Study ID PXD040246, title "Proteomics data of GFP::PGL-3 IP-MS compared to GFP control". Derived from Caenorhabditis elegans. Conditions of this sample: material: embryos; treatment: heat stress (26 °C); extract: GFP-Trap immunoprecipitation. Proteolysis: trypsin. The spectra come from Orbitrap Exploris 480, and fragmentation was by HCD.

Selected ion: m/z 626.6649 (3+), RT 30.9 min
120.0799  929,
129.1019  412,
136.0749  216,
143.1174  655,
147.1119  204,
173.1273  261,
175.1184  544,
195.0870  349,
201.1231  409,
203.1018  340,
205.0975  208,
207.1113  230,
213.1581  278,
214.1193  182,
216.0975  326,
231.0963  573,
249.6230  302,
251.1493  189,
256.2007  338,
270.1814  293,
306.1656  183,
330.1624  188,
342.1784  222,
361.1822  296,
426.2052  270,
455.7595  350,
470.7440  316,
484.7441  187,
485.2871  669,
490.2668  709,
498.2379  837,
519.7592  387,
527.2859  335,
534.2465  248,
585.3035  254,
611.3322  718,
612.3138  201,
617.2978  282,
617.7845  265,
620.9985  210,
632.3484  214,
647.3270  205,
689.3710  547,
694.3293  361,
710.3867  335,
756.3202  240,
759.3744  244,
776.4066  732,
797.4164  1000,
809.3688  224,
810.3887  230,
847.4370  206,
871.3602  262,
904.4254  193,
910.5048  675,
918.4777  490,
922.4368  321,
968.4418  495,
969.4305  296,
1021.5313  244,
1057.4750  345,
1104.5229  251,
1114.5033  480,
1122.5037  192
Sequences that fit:
* GSSSHGDKLVLSVLHGER (high, 90%)
Precursor error: -1.4 ppm | Share of listed intensity explained: 27% | Cleavages seen: 8 of 17 | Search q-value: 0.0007 | Neutral mass: 1876.973 Da
Interpreted peaks: 175.1184 (y(1)), 361.1822 (y(3)), 498.2379 (y(4)), 249.6230 (y(4)++), 611.3322 (y(5)), 306.1656 (y(5)++), 710.3867 (y(6)), 797.4164 (y(7)), 910.5048 (y(8)), 455.7595 (y(8)++), 756.3202 (b(8)), 484.7441 (b(10)++), 426.2052 (b(9)-H2O++), 620.9985 (prec-NH3+++)